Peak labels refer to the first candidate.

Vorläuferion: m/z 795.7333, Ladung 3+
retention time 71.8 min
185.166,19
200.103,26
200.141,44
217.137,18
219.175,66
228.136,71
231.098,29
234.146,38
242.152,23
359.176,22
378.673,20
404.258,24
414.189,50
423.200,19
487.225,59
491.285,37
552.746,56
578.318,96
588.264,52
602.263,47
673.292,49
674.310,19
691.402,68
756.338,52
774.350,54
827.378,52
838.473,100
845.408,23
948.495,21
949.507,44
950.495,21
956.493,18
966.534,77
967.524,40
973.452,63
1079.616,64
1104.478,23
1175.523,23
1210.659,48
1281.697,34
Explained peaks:
  234.15 y2
  404.26 y4
  491.29 y5
  578.32 y6
  691.40 y7
  838.47 y8
  966.53 y9
  1079.62 y10
  1210.66 y11
  1281.70 y12
  228.14 b2
  359.18 b3
  602.26 b5
  774.35 b7
  973.45 b9
  1104.48 b10
  1175.52 b11
  949.51 y9-NH3
  756.34 b7-H2O
  827.38 b8-H2O
  200.14 a2
  200.10 int(AQ)
  242.15 int(LQ)
Putative peptide: (cam)-VAMQDATAQMAMLQFISSGLSK
Estimated confidence: possible, 55%
Next best: other [possible, 45%]
Neutral mass: 2384.178 Da

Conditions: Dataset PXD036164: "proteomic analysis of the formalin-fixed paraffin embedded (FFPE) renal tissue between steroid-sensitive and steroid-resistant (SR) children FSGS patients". Sample: Homo sapiens. Experimental condition: material: kidney biopsy, formalin-fixed paraffin-embedded; clinical group: focal segmental glomerulosclerosis (children). Digested with trypsin. Instrument = Q Exactive HF; fragmentation = HCD.